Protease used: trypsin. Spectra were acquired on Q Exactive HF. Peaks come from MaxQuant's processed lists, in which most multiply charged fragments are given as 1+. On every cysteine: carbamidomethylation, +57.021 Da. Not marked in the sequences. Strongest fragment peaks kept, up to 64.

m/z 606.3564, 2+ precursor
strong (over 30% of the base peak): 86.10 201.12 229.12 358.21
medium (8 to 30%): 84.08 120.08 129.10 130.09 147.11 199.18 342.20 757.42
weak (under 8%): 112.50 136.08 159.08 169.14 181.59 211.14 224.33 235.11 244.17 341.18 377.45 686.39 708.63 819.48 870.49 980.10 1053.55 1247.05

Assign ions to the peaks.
[(147.11, "y1 +K"), (358.21, "y3 +PN"), (686.39, "y6 +SLQ"), (757.42, "y7 +A"), (229.12, "b2 +DL"), (342.20, "b3 +L"), (129.10, "y1-18"), (130.09, "y1-17"), (341.18, "y3-17"), (201.12, "a2"), (159.08, "int(AS)"), (84.08, "imm(K-17)"), (86.10, "imm(L/I)")]

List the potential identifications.
DLLIASLQPNK 0.90

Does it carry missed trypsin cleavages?
Zero missed sites.

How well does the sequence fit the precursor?
The m/z should be 606.3533 in theory, so the error is +5.0 ppm.

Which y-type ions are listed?
y1, y3, y6 and y7.